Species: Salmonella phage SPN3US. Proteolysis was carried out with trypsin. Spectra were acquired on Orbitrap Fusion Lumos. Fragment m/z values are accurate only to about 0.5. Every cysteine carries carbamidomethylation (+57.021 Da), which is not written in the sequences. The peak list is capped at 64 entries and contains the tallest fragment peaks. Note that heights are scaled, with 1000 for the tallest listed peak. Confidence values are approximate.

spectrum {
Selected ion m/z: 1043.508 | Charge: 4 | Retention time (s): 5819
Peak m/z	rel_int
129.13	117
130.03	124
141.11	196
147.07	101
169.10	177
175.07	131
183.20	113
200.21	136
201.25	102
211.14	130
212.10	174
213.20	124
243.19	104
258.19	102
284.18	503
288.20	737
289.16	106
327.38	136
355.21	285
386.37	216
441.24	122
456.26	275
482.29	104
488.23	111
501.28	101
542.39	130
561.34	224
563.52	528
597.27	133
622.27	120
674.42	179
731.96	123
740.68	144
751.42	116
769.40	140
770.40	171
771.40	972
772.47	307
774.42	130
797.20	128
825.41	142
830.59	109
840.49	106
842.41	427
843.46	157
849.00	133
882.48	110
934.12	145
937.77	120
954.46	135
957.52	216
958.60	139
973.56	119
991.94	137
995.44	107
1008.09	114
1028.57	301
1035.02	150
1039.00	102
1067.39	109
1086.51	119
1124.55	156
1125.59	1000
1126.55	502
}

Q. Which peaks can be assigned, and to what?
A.
175.07  y1
288.20  y2
386.37  y7++
456.26  b4
561.34  y5
563.52  y11++
674.42  y6
751.42  b7-H2O
769.40  b7
771.40  y7
772.47  y7 isotope
825.41  y8-NH3
842.41  y8
843.46  y8 isotope
849.00  b15++
934.12  b17++
957.52  y9
958.60  y9 isotope
973.56  b9
995.44  y19++
1028.57  y10
1039.00  p-H2O++++
1086.51  b10
1125.59  y11
1126.55  y11 isotope

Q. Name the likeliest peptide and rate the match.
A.
#1 LRGEPSEGM[Oxidation]LCSFSELGISDDHSGIIELPADAPLGTDIR, 99%

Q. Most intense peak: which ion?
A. Identity of m/z 1125.59: y11 - the last 11 residues (PADAPLGTDIR), charge 1+.